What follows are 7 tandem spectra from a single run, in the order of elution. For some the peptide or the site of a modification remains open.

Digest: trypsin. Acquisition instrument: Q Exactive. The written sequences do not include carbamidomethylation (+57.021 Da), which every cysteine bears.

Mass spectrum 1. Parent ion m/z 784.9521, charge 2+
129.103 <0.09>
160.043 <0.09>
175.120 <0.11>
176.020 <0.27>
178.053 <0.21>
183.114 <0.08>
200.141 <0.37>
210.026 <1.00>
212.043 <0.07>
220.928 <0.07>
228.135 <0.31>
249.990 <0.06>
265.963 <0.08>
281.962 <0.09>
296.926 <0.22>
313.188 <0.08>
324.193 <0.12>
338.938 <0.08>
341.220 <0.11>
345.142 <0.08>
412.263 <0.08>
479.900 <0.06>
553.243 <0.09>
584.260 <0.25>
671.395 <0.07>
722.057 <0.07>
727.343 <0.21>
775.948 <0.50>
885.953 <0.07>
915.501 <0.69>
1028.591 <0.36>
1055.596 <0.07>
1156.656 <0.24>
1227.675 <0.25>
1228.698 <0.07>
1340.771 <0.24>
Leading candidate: QVIAQIGNENVVKR at M+1
Certainty: probable, 90%
Identified fragments:
y1 175.120
y8 915.501
y9 1028.591
y10 1156.656
y11 1227.675
y12 1340.771
b2 228.135
b3 341.220
b4 412.263
b3-NH3 324.193
a2 200.141
parent-NH3²⁺ 775.948
internal-IAQ 313.188

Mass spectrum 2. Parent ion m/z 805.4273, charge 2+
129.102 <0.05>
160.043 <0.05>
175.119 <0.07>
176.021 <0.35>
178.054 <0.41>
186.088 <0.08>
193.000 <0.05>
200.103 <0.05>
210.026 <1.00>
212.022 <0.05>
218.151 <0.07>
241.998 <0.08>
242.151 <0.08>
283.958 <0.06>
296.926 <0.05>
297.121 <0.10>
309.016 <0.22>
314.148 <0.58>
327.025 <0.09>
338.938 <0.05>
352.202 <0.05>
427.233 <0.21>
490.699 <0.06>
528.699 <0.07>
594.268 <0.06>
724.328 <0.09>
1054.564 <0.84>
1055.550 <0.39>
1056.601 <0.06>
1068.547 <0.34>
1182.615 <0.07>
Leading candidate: NAQLQPTGSAYFIAK at M+1
Certainty: probable, 85%
Identified fragments:
y2 218.151
y10 1054.564
y11 1182.615
b2 186.088
b3 314.148
b4 427.233
y1-H2O 129.102
b3-NH3 297.121

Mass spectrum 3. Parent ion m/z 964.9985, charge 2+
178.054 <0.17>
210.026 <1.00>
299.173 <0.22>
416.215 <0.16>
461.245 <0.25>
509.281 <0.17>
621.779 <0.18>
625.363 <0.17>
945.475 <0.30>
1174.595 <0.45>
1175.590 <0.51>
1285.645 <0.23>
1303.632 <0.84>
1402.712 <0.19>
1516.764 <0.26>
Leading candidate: VAQLNVEGTAGQAIDSGAAR at M+1
Certainty: probable, 90%
Identified fragments:
y5 461.245
y10 945.475
y13 1174.595
y14 1303.632
y15 1402.712
y16 1516.764
b3 299.173
b6 625.363
y14-H2O 1285.645
b5-NH3 509.281
y13 M+1 1175.590

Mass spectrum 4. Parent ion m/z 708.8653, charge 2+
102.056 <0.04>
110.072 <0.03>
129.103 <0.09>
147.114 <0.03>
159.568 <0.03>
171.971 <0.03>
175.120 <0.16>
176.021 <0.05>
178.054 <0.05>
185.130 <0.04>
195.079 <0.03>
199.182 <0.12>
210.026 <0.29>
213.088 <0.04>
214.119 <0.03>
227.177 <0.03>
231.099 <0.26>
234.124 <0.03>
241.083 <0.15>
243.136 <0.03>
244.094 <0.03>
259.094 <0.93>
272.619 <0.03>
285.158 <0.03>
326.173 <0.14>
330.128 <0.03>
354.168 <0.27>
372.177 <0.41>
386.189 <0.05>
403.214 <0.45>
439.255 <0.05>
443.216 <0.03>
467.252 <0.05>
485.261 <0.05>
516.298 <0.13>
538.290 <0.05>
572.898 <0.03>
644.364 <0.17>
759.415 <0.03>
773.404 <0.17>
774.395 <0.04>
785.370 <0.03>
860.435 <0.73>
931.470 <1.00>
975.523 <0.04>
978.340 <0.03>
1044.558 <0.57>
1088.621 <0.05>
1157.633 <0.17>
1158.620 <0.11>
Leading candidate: EEILASEQLPMR at M+1
Certainty: secure, 99%
Identified fragments:
y1 175.120
y3 403.214
y4 516.298
y5 644.364
y6 773.404
y7 860.435
y8 931.470
y9 1044.558
y10 1157.633
b2 259.094
b3 372.177
b4 485.261
y3-NH3 386.189
b2-H2O 241.083
b3-H2O 354.168
b4-H2O 467.252
b5-H2O 538.290
a1 102.056
a2 231.099
internal-LA 185.130
internal-IL-CO 199.182
internal-IL 227.177
internal-EI 243.136

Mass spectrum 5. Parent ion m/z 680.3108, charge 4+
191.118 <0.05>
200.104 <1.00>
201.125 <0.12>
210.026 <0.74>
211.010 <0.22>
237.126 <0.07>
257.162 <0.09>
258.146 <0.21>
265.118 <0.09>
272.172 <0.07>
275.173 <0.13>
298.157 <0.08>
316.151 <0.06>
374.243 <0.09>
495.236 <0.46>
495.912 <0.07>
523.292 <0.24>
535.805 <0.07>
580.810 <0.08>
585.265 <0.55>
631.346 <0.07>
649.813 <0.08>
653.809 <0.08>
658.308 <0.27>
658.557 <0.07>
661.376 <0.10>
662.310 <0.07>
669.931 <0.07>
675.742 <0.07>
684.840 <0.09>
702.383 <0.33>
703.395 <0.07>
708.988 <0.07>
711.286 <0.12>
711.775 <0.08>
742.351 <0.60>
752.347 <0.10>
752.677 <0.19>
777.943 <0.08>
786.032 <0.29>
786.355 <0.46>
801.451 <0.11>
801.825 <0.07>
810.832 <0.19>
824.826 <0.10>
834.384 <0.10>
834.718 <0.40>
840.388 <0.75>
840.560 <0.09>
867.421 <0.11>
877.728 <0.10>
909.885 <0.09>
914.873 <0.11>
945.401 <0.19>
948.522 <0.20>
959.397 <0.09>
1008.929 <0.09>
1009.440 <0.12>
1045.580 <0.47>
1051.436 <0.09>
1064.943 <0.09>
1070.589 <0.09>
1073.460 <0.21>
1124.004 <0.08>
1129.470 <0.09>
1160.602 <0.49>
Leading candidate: AQYTMQFDHYEPVPTAVAQEVQK and a calcium ion in place of two protons (+37.947 Da), position not fixed by the fragments
Certainty: uncertain, 40%
Identified fragments:
y2 275.173
y3 374.243
y5 631.346
y6 702.383
y7 801.451
y10 1070.589
y10²⁺ 535.805
y15²⁺ 867.421
y19³⁺ 752.347
y20³⁺ 786.032
y21³⁺ 840.388
b2 200.104
b13²⁺ 824.826
b16²⁺ 959.397
b17²⁺ 1008.929
y2-H2O 257.162
y2-NH3 258.146
b15-H2O²⁺ 914.873
y19³⁺ M+1 752.677

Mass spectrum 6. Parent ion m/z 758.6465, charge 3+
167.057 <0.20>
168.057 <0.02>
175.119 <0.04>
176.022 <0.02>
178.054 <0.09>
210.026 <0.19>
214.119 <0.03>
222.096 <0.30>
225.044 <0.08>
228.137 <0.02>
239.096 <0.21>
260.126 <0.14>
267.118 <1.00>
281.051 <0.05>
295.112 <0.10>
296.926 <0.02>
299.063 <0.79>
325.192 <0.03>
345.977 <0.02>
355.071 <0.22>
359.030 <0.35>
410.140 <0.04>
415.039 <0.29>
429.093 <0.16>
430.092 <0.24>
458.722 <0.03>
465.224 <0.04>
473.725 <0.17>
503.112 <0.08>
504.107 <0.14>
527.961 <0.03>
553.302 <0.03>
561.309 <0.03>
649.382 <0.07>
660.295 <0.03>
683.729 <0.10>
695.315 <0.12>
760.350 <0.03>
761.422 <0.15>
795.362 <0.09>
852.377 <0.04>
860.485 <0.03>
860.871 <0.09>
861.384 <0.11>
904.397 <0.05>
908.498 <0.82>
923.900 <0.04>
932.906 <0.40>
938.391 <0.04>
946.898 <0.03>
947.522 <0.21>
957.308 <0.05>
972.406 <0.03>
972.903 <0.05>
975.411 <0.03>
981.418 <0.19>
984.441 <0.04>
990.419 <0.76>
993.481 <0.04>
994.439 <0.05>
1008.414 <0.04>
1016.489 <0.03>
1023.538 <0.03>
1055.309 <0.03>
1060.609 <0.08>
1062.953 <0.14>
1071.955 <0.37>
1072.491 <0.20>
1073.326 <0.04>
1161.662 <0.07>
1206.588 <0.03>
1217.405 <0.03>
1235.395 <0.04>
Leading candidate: MYDGSMAEWAADPARPVQPGS plus a calcium ion in place of two protons (+37.947 Da), site not determined
Certainty: uncertain, 40%
Identified fragments:
y3 260.126
y9 908.498
y13²⁺ 695.315
y15²⁺ 795.362
y16²⁺ 860.871
y17²⁺ 904.397
y18²⁺ 932.906
y19²⁺ 990.419
y20²⁺ 1071.955
b2 295.112
b3 410.140
y18-H2O²⁺ 923.900
y19-H2O²⁺ 981.418
y20-H2O²⁺ 1062.953
a2 267.118
internal-VQ 228.137
internal-PARPVQ 649.382

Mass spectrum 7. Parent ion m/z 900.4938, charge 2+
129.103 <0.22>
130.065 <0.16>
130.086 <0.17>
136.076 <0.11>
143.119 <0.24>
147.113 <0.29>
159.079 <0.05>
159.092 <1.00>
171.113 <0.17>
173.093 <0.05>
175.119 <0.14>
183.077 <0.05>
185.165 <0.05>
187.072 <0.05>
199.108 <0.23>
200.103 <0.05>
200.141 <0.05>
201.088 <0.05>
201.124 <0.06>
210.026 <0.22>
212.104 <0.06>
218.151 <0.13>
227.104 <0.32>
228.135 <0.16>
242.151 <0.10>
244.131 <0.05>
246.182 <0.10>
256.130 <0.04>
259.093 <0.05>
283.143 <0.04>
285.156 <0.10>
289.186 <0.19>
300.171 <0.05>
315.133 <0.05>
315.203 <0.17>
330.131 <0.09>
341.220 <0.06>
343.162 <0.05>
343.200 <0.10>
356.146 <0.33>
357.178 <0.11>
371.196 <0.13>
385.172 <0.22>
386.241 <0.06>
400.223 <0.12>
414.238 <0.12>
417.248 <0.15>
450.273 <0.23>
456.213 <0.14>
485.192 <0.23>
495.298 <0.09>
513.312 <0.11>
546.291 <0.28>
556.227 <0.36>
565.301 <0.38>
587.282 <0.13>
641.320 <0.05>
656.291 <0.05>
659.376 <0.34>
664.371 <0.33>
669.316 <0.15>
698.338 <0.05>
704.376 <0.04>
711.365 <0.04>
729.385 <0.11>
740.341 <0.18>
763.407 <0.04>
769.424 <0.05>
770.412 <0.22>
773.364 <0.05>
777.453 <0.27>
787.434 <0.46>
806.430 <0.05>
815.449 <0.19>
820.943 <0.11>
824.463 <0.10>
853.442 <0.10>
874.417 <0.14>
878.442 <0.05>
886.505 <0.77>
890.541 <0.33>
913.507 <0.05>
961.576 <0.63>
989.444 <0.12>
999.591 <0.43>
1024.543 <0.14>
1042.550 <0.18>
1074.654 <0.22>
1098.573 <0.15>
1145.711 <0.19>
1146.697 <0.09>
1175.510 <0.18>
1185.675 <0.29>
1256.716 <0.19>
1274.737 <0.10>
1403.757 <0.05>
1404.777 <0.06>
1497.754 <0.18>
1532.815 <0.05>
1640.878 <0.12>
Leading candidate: GIPEEEAIALIVN(+0.98)GFVK
Certainty: secure, 99%
Identified fragments:
y1 147.113
y2 246.182
y4 450.273
y5 565.301
y6 664.371
y7 777.453
y8 890.541
y9 961.576
y10 1074.654
y11 1145.711
y12 1274.737
y14 1532.815
y15²⁺ 815.449
b2 171.113
y1-H2O 129.103
y1-NH3 130.086
y12-H2O 1256.716
y15-H2O²⁺ 806.430
a2 143.119
internal-EEA 330.131
internal-PEE 356.146
internal-PEEE 485.192
internal-PEEEA 556.227
internal-PEEEAI 669.316